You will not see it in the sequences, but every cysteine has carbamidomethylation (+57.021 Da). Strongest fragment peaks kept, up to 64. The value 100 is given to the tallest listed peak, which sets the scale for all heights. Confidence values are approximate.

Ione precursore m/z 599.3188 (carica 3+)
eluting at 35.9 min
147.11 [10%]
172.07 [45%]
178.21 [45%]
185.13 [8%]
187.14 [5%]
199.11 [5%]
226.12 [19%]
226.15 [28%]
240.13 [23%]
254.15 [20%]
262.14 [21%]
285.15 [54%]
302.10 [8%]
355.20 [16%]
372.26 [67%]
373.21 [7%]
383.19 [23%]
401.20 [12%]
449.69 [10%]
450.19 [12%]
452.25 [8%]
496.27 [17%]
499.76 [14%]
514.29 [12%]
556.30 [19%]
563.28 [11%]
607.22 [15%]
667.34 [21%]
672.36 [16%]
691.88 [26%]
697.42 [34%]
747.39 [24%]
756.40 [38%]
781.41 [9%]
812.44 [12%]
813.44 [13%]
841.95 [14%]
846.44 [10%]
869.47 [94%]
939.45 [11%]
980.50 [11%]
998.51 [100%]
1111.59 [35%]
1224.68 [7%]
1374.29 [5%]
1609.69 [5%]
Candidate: NGLEGTLIEGDVPEPKK (99%)
PTMs: none; Calculated monoisotopic mass: 1794.9363 Da; Bond coverage: 11 of 16; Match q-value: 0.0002; Order not shown by the fragments: N1-G2, G5-T6, V12-E14, P15-K16
Fragment annotation: y9 at 998.51; y8 at 869.47; y3 at 372.26; b3 at 285.15; b2 at 172.07; y14^2+ at 756.40; y10 at 1111.59; y6 at 697.42; internal-PK at 226.15; y13^2+ at 691.88; y14-18^2+ at 747.39; b7-18 at 667.34; y10^2+ at 556.30; internal-EPK at 355.20; y9^2+ at 499.76; internal-LEGT at 401.20; y7 at 812.44; y9-18 at 980.50; y1 at 147.11; b8-17 at 781.41; internal-PEPK at 452.25; internal-EGD at 302.10; y11 at 1224.68

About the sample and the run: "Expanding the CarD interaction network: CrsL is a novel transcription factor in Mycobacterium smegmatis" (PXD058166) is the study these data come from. The sample is from Mycolicibacterium smegmatis. Sample details: material: cells; genotype: CarD-FLAG; treatment: anhydrotetracycline induction; dose: 1 ng/mL anhydrotetracycline; time: exponential phase (6 h); medium: Middlebrook 7H9 with 0.2% glycerol and 0.05% Tween 80; extract: anti-FLAG immunoprecipitation eluate. Proteins were cut into peptides with trypsin. Instrument: Orbitrap Fusion Lumos (fragmentation by HCD).